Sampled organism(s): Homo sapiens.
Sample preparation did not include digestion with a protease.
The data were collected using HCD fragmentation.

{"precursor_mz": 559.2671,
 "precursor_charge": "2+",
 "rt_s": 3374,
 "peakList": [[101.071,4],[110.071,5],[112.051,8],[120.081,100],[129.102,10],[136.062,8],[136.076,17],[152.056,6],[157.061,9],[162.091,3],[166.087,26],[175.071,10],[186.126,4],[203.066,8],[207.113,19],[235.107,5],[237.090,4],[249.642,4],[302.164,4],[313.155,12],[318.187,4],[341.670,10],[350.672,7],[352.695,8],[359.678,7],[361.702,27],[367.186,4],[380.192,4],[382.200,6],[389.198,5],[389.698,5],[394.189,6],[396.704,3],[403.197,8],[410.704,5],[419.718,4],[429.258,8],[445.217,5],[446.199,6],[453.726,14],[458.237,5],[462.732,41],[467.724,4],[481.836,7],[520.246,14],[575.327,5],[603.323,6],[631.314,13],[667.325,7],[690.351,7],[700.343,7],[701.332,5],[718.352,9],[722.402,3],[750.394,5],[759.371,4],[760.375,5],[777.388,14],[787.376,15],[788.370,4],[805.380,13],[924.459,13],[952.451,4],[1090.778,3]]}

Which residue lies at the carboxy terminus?
Phenylalanine (F)

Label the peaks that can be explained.
166.087  y1 +F
313.155  y2 +F
458.237  y8(2+)
203.066  b2 +SD
446.199  b4 +SR
631.314  b6 +GK
718.352  b7 +S
359.678  b7(2+)
805.380  b8 +S
403.197  b8(2+)
952.451  b9 +F
700.343  b7-H2O
350.672  b7-H2O(2+)
787.376  b8-H2O
394.189  b8-H2O(2+)
467.724  b9-H2O(2+)
175.071  a2
603.323  a6
690.351  a7
777.388  a8
924.459  a9
186.126  internal GK
207.113  internal SF-CO
235.107  internal SF
429.258  internal SRGK
120.081  imm(F)

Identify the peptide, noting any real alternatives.
SDSRGKSSFF
Reliability: 99%
Alternatives: -

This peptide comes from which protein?
ATP-dependent RNA helicase DDX3X (DDX3X, O00571), residues 76 to 85.

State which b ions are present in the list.
b2, b4, b6, b7, b8 and b9.

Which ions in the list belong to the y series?
y1, y2 and y8.

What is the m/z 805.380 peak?
m/z 805.380 is identified as b8, representing the first 8 residues (SDSRGKSS), charge 1+.